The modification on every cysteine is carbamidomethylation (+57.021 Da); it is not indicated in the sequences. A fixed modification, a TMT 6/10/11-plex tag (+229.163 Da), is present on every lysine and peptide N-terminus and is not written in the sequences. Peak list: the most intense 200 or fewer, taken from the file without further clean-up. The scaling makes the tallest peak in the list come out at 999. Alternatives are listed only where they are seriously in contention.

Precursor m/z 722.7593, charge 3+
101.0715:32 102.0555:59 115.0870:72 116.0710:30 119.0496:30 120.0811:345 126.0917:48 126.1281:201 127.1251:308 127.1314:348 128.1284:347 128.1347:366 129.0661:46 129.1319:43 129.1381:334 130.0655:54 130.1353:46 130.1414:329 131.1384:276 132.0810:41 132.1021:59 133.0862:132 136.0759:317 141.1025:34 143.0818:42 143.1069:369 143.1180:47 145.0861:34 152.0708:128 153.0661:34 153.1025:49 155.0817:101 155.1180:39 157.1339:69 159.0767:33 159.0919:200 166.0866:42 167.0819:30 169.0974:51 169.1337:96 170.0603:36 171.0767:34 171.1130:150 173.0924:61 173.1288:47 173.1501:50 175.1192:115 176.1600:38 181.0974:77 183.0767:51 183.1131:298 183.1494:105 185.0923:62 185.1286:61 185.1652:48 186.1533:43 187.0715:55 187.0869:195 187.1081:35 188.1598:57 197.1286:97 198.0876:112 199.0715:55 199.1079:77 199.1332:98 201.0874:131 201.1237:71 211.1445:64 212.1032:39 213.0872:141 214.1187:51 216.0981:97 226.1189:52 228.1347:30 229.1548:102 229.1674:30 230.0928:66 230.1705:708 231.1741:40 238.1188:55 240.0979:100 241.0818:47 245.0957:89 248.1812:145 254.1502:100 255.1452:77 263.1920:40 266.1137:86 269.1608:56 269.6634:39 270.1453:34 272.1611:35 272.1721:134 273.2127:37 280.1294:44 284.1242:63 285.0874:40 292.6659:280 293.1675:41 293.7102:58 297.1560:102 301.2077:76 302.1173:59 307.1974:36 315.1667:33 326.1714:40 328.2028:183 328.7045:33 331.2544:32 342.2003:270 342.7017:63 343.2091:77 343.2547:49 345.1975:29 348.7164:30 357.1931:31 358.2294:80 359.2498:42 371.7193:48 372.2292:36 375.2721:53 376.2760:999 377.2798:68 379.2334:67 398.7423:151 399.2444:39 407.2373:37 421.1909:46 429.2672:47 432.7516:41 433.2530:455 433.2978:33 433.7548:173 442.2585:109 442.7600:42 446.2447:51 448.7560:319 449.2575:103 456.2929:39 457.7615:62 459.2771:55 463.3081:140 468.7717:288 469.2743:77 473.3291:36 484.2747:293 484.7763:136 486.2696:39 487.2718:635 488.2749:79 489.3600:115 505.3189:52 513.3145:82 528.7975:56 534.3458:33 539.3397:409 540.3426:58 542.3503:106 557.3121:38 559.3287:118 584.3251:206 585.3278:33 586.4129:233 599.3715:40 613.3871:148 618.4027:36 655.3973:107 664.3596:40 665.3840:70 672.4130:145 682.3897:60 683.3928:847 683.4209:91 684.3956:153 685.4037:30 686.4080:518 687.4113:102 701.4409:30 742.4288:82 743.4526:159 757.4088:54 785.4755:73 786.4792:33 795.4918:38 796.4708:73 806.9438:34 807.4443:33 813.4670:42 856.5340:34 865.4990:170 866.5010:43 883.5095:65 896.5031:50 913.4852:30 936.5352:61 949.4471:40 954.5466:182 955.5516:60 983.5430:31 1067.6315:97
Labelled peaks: [(376.2760, "y1"), (539.3397, "y2"), (686.4080, "y3"), (785.4755, "y4"), (301.2077, "b1"), (358.2294, "b2"), (487.2718, "b3"), (584.3251, "b4"), (683.3928, "b5"), (796.4708, "b6"), (883.5095, "b7"), (954.5466, "b8"), (1067.6315, "b9"), (359.2498, "y1-17"), (983.5430, "y6-17"), (896.5031, "y14-17^2+"), (665.3840, "b5-18"), (865.4990, "b7-18"), (936.5352, "b8-18"), (273.2127, "a1"), (459.2771, "a3"), (655.3973, "a5"), (254.1502, "int. LSA-18"), (266.1137, "int. GEP-18"), (272.1611, "int. LSA"), (284.1242, "int. GEP"), (297.1560, "int. VNT-18"), (315.1667, "int. VNT"), (326.1714, "int. EPV"), (102.0555, "imm E"), (120.0811, "imm F"), (136.0759, "imm Y"), (230.1705, "intact tag"), (126.1281, "reporter ion"), (127.1251, "reporter ion"), (127.1314, "reporter ion"), (128.1284, "reporter ion"), (128.1347, "reporter ion"), (129.1319, "reporter ion"), (129.1381, "reporter ion"), (130.1353, "reporter ion"), (130.1414, "reporter ion"), (131.1384, "reporter ion"), (231.1741, "intact tag iso1"), (377.2798, "y1 iso1"), (488.2749, "b3 iso1"), (540.3426, "y2 iso1"), (585.3278, "b4 iso1"), (684.3956, "b5 iso1"), (685.4037, "b5 iso2"), (687.4113, "y3 iso1"), (786.4792, "y4 iso1"), (866.5010, "b7-18 iso1"), (955.5516, "b8 iso1")]
Call: AGEPVLSALVNTVFYK
Confidence: confident
Competing matches: none in contention
Mods: only the fixed ones
Chemical formula: C96[13C]8H166N20[15N]2O27
Monoisotopic mass: 2165.2502 Da
Bonds covered: 13 of 15
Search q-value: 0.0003
Neutral mass: 2165.256 Da

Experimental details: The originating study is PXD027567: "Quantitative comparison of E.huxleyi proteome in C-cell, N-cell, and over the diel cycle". Species of origin: Emiliania huxleyi. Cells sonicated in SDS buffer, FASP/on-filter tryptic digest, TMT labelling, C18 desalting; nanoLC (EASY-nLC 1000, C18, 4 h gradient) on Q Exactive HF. The peptides come from proteins digested with trypsin. Spectra from Q Exactive HF, fragmentation method HCD.